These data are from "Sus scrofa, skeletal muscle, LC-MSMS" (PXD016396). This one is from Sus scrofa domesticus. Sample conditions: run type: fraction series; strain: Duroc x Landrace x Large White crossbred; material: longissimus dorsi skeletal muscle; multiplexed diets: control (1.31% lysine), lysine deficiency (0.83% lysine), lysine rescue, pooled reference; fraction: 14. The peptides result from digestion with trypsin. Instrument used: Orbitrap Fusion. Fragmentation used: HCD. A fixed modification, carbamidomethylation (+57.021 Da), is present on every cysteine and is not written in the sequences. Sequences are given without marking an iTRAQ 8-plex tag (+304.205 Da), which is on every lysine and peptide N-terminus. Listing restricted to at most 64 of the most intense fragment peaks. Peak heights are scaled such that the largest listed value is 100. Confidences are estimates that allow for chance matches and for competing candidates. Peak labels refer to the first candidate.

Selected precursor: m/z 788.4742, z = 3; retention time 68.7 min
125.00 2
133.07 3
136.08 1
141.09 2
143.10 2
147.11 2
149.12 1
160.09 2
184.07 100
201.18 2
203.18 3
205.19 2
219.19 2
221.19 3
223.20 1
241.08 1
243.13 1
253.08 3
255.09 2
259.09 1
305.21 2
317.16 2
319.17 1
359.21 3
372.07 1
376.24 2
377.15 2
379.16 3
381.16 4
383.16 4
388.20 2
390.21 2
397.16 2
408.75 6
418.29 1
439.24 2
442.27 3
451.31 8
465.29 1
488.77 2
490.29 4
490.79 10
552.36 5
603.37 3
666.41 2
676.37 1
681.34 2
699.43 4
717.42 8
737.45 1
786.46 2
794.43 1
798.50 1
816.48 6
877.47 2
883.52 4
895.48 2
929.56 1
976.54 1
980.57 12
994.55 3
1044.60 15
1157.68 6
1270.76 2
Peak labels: 376.24 b1; 442.27 y5^2; 451.31 y1; 490.29 b2; 490.79 y6^2; 552.36 y2; 603.37 b3; 699.43 y3; 717.42 b4; 786.46 y4; 816.48 b5; 883.52 y5; 929.56 b6; 980.57 y6; 1044.60 b7; 1157.68 b8; 1270.76 b9
ID: ANINVLDLIIPPSFTK (prob. 99%)
Modified residues: only the fixed ones | Molecular formula: C96[13C]14H183N25[15N]2O29 | Mass error: -3.3 ppm | Bond coverage: 15 of 15 | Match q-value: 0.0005 | Protein match: Titin (A0A480SN35) | Position in protein: 131-146 | Protein's organism: Sus scrofa | Order taken from the database: none